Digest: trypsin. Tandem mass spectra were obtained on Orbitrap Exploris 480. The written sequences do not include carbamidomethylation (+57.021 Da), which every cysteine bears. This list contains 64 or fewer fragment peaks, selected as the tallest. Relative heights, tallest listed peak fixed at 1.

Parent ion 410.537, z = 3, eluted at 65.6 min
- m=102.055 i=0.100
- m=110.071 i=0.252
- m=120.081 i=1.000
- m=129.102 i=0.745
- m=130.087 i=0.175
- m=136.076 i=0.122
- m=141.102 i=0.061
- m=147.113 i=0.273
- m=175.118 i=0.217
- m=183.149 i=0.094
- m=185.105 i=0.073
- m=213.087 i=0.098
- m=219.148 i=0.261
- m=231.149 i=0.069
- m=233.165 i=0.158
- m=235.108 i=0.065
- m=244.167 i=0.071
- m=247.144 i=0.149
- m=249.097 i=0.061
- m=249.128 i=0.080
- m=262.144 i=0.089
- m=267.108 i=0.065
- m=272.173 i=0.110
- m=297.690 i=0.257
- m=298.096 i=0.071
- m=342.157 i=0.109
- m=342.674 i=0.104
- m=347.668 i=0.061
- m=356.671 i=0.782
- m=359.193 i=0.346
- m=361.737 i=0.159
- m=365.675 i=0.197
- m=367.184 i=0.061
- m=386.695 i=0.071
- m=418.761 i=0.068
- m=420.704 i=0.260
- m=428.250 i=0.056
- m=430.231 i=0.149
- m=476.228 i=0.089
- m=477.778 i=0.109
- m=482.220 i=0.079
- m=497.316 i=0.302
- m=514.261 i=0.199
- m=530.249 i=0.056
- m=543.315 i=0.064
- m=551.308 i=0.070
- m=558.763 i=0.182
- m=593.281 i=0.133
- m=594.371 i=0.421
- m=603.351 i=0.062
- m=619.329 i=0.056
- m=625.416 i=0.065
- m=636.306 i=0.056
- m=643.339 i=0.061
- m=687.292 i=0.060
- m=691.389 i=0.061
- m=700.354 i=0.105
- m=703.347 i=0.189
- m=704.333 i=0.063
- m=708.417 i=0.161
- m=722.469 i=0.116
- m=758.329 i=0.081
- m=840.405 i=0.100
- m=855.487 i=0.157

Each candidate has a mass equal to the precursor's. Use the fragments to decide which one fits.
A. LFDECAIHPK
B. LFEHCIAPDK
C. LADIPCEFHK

The answer is B.

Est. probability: 0.99
Fragment annotation: imm(E) 102.055 | imm(H) 110.071 | imm(F) 120.081 | y1-H2O 129.102 | y1-NH3 130.087 | y1 147.113 | a2 233.165 | y2 262.144 | y3 359.193 | y7^2+ 420.704 | y4 430.231 | y8-H2O^2+ 476.228 | int HCIA 482.220 | y5 543.315 | y9^2+ 558.763 | b5 687.292 | y6 703.347 | y7 840.405